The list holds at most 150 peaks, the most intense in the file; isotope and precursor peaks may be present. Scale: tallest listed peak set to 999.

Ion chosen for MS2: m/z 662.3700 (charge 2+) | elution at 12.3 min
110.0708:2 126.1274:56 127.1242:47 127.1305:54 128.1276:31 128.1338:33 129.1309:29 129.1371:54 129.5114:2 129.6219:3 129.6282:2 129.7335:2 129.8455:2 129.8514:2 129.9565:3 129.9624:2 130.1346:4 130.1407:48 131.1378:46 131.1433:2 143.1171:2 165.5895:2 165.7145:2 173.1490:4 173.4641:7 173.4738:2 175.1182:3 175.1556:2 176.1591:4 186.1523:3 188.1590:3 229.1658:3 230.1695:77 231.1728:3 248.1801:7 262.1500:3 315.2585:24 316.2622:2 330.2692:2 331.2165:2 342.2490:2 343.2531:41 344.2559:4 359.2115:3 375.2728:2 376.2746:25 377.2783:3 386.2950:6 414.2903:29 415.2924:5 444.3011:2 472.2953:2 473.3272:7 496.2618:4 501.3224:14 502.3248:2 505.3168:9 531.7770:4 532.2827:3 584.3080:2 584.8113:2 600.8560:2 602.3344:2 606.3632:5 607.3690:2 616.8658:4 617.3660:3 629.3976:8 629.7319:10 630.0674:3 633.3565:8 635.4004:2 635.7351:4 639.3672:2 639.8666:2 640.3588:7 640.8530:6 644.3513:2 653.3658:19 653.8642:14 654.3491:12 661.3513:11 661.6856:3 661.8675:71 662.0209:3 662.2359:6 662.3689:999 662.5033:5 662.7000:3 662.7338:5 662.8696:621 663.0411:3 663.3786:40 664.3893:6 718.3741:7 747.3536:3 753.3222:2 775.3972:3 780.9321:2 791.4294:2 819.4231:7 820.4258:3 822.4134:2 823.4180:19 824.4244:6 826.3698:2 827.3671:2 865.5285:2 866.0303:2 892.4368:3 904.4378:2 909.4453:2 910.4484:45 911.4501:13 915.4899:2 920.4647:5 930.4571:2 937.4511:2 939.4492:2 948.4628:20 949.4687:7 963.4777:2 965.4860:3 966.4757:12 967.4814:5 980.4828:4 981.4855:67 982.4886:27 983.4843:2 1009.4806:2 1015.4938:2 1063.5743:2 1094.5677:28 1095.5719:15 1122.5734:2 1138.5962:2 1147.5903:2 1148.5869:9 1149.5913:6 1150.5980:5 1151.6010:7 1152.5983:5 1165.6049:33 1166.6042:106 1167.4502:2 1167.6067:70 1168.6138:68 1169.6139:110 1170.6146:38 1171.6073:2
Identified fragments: 376.2746 y1 +K[TMT6plex], 505.3168 y2 +E, 606.3632 y3 +T, 823.4180 y5 +C[Carbamidomethyl]G, 910.4484 y6 +S, 981.4855 y7 +A, 343.2531 b1 +[TMT6plex]-L, 414.2903 b2 +A, 501.3224 b3 +S, 718.3741 b5 +C[Carbamidomethyl]G, 819.4231 b6 +T, 948.4628 b7 +E, 892.4368 y6-H2O, 963.4777 y7-H2O, 930.4571 b7-H2O, 315.2585 a1, 386.2950 a2, 473.3272 a3, 791.4294 a6, 920.4647 a7, 653.3658 p-H2O²⁺, 662.3689 p²⁺, 230.1695 cleaved tag, 126.1274 reporter, 127.1242 reporter, 127.1305 reporter, 128.1276 reporter, 128.1338 reporter, 129.1309 reporter, 129.1371 reporter, 130.1346 reporter, 130.1407 reporter, 131.1378 reporter, 131.1433 reporter, 231.1728 cleaved tag+i, 316.2622 a1+i, 344.2559 b1+i, 377.2783 y1+i, 415.2924 b2+i, 502.3248 b3+i, 607.3690 y3+i, 653.8642 p-H2O²⁺+i, 820.4258 b6+i, 824.4244 y5+i, 911.4501 y6+i, 949.4687 b7+i, 982.4886 y7+i, 983.4843 y7+2i
Likeliest peptide: [TMT6plex]-LASC[Carbamidomethyl]GTEK[TMT6plex] (99%)
PTMs: a TMT 6/10/11-plex tag on the N-terminus, carbamidomethylation on C4 and a TMT 6/10/11-plex tag on K8
Formula: C50[13C]8H100N12[15N]2O18S
Calculated mass: 1322.7270 Da
Error: -1.2 ppm
Explained intensity: 56%
Protein: CTLH domain-containing protein (CTHT_0061820, G0SFF1)
Residues: 497-504
Taxon: Chaetomium thermophilum
Measured neutral mass: 1322.725 Da
Stretches of unproven order: C4-G5

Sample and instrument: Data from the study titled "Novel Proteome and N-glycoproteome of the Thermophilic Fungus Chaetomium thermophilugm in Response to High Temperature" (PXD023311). Sample: Thermochaetoides thermophila. The sample: strain: CGMCC 3.17990; material: mycelium; medium: CCM medium; time: 3 days growth; temperature: 30, 50 and 55 °C mixed in one TMT set; fraction: 2. The sample was digested using trypsin. For these measurements the instrument was Q Exactive Plus and fragmentation was done by HCD.